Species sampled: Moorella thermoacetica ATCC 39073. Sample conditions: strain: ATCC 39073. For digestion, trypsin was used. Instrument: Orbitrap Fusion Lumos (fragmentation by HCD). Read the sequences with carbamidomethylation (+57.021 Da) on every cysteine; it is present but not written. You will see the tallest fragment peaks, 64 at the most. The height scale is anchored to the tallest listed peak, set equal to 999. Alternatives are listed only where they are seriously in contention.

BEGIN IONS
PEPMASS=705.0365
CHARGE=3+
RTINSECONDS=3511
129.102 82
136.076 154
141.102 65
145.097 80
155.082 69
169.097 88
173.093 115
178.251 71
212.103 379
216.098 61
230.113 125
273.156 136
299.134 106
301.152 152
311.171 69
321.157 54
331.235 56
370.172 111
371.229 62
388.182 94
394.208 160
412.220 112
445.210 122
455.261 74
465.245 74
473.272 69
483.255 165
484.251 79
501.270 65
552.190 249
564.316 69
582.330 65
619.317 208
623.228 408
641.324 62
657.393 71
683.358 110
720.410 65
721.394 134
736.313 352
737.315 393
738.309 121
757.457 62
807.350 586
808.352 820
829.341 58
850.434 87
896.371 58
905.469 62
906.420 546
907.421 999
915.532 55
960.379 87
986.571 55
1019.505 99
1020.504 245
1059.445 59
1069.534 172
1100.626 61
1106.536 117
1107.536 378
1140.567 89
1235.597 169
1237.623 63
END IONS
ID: KPLLYAATGANYEAM[Oxidation]TALAK (0.90)
PTMs: oxidation on M15
Chemical formula: C95H153N23O29S
Calculated mass: 2112.0925 Da
Share of listed intensity explained: 7%
Bonds covered: 6 of 19
Protein match: Corrinoid/iron-sulfur protein large subunit (acsC, Q07340)
Location: 179-198
What each peak is: 129.102 (y1-H2O), 136.076 (imm. Y), 331.235 (y3), 657.393 (y7-CH4SO), 721.394 (y7), 757.457 (b7), 850.434 (y8), 915.532 (b9), 986.571 (b10)